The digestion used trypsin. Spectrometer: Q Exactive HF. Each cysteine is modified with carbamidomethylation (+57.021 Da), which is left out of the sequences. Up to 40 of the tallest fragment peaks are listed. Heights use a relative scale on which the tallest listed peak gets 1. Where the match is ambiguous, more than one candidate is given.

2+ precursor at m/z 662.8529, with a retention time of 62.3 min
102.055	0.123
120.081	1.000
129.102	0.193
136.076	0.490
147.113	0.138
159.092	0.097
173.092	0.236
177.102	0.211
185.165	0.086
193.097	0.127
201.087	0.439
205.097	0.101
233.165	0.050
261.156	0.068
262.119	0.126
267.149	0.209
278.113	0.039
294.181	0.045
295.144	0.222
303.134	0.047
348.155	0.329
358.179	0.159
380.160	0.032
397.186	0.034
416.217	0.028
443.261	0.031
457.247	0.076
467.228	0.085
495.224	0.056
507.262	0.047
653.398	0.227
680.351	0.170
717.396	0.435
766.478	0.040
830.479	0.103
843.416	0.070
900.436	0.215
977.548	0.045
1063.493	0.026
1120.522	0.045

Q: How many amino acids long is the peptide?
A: Peptide length = 11 residues.

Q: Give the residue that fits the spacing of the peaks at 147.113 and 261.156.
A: Gap 114.043: asparagine (N), residue mass 114.043.

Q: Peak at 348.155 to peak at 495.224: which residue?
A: The interval measures 147.069 and matches phenylalanine (F), residue mass 147.068.

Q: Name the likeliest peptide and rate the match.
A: AEFFIPLM[Oxidation]VNK
Confidence in the match: 0.99

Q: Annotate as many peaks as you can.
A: 147.113 = y1, 261.156 = y2, 507.262 = y4, 717.396 = y6, 830.479 = y7, 977.548 = y8, 201.087 = b2, 348.155 = b3, 495.224 = b4, 129.102 = y1-H2O, 443.261 = y4-CH4SO, 653.398 = y6-CH4SO, 766.478 = y7-CH4SO, 173.092 = a2, 467.228 = a4, 267.149 = internal FF-CO, 295.144 = internal FF, 358.179 = internal PLM[Oxidation], 457.247 = internal PLM[Oxidation]V, 102.055 = imm(E), 120.081 = imm(F)